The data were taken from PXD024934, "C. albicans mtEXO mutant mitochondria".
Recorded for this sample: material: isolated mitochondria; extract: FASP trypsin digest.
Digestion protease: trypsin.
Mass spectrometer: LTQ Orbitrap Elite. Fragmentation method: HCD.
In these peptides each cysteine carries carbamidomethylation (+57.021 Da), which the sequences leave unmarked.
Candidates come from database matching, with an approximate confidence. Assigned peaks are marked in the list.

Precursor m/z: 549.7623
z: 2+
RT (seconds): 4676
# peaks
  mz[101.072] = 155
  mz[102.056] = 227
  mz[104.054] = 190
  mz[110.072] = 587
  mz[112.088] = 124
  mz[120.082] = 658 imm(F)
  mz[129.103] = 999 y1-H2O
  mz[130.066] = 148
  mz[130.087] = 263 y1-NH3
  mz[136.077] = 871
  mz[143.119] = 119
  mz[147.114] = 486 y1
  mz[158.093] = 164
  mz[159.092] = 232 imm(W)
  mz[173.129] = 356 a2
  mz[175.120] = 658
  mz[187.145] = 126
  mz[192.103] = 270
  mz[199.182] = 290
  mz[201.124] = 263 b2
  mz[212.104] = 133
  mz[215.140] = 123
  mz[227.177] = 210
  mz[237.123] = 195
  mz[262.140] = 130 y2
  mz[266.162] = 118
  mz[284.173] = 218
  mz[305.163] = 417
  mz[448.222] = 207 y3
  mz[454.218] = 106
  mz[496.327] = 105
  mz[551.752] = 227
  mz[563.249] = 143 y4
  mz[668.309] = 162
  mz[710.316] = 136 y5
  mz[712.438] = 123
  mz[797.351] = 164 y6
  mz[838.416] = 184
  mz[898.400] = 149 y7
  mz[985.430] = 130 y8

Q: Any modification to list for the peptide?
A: The answer is no.

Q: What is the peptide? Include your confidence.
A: LSTSFDWDK, near certain

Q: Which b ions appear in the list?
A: b2.

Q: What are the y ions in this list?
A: y1, y2, y3, y4, y5, y6, y7 and y8.

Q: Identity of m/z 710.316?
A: m/z 710.316 is assigned as y5, that is, the last 5 residues (FDWDK), charge 1+.